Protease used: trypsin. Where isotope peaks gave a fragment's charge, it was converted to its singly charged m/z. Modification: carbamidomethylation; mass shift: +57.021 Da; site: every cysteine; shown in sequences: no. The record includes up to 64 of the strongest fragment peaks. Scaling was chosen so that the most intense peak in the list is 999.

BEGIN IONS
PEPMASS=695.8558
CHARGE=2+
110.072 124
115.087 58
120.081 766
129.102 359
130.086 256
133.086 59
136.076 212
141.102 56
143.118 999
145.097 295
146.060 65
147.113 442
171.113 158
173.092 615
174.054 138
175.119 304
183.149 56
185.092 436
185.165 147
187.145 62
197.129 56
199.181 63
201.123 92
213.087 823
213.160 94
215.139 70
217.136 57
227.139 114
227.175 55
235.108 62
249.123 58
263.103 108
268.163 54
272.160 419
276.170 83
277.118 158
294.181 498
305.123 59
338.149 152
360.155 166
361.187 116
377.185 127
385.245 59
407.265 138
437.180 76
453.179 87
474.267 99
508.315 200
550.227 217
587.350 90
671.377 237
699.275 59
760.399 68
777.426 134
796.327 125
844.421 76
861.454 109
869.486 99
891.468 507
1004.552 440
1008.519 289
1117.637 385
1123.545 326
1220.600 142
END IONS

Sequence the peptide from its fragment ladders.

Charge 2+ and m/z 695.8558 put the neutral mass of the precursor at 1389.697 Da.

y ladder, read from the C-terminal end, beginning with water plus a proton (19.018):
y1 147.113: +128.095 = K
y2 294.181: +147.068 = F
y3 407.265: +113.084 = L/I
y4 508.315: +101.050 = T
y5 671.377: +163.062 = Y
y6 861.454: +190.077 = W(+3.99)
y7 1008.519: +147.065 = F
y8 1123.545: +115.026 = D
y9 1220.600: +97.055 = P
From the last y ion to the intact peptide (MH+): 170.10 = possibly A + V, or G + L/I (order not shown)

b ions in order from the N-terminus, measured from a proton (1.007):
b2 171.113: +170.106 = possibly A + V, or G + L/I (order not shown)
b3 268.163: +97.050 = P

From these steps alone: [170.106 Da]PDFW(kyn)YTLFK. Each L may be isoleucine.

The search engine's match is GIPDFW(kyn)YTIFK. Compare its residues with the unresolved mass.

- GI: calculated 170.106, observed 170.106
Its calculated mass is 1389.697 Da, and the precursor gives 1389.697.

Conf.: high, 90%
Assigned peaks: y1 +K at 147.113 | y2 +F at 294.181 | y3 +I at 407.265 | y4 +T at 508.315 | y5 +Y at 671.377 | y6 +W(kyn) at 861.454 | y7 +F at 1008.519 | y8 +D at 1123.545 | y9 +P at 1220.600 | b2 +GI at 171.113 | b3 +P at 268.163 | y1-H2O at 129.102 | y1-NH3 at 130.086 | y2-H2O at 276.170 | y6-NH3 at 844.421 | a2 at 143.118 | internal-PDF at 360.155 | internal-DFW(kyn) at 453.179 | internal-PDFW(kyn) at 550.227 | imm F at 120.081 | imm Y at 136.076